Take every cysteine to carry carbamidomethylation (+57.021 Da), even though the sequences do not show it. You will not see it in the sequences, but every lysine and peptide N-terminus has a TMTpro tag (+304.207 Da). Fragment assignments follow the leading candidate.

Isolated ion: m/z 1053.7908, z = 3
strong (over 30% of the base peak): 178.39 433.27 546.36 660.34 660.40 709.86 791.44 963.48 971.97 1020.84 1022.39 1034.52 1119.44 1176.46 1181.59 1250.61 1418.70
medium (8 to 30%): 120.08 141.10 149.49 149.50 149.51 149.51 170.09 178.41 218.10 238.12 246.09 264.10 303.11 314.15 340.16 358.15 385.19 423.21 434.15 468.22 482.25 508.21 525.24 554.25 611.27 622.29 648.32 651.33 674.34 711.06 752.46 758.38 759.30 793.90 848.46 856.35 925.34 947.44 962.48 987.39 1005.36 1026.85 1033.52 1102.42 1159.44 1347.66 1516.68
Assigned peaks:
b8 1034.52
b7 963.48
b10-H3PO4 1250.61
b12-H3PO4 1418.70
b4 660.40
y10 1119.44
b5 791.44
b3 546.36
y9 1022.39
b9 1181.59
y11 1176.46
b2 433.27
b11-H3PO4 1347.66
int(PAGNQ) 468.22
y2-H2O 246.09
b6 848.46
int(NMG) 303.11
int(PPPM) 423.21
y10-NH3 1102.42
int(PAGN) 340.16
y2 264.10
int(PAGNQG) 525.24
b12 1516.68
immonium F 120.08
int(PPPMM) 554.25
int(MGMN) 434.15
y9-NH3 1005.36
int(PPPMMG) 611.27
y8 925.34
y11-NH3 1159.44
Plausible peptides: {"GAINMGDAFS(+79.97)PAPAGNQGPPPMMGMNMN": "high"}
Theoretical neutral mass: 3158.3478 Da
Precursor mass error: +0.9 ppm
Protein match: Paraspeckle component 1 (PSPC1, Q8WXF1)
Species: Homo sapiens
Neutral mass: 3158.351 Da
Residues the ladder does not order: G1-A2, S10-A12, P13-Q17, P21-N26, M27-N28

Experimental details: Sample origin: Homo sapiens. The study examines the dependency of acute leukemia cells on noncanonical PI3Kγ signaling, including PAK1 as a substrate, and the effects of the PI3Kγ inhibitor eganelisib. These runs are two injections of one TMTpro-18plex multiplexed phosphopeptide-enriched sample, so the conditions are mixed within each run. Sample details: extract: phosphopeptide enrichment (Fe-NTA). Enzyme used for proteolysis: trypsin. Run on Orbitrap Fusion Lumos, fragmented with HCD.